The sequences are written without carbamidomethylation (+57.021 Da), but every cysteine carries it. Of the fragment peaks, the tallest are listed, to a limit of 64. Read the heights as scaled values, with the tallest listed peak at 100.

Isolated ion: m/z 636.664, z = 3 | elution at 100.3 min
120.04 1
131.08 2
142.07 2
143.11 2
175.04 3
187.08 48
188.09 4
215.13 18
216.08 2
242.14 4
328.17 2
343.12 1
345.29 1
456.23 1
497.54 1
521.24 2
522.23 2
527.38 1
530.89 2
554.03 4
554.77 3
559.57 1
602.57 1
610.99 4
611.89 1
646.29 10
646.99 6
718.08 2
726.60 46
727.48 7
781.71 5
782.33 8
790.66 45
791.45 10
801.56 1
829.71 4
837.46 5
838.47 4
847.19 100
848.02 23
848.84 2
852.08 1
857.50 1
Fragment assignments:
175.04,y1
837.46,y7
554.77,y9^2
646.99,y11^2
726.60,y12^2
790.66,y13^2
847.19,y14^2
215.13,b2
328.17,b3
187.08,a2
Potential peptides:
1. TILQCALN(+0.98)RPAFFAER: fairly high
2. TILQ(+0.98)CALNRPAFFAER: very low
Molecular formula: C85H134N24O24S
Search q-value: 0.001
Source protein: Annexin A7 (ANXA7, P20073)
Precursor neutral mass: 1906.970 Da

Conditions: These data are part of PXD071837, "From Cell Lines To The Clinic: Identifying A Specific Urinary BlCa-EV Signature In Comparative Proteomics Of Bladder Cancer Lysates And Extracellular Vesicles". The sample derives from Homo sapiens. The digesting enzyme was trypsin. Instrument and fragmentation method: Orbitrap Eclipse, HCD. Fragment masses are of low resolution, good to about 0.5 m/z.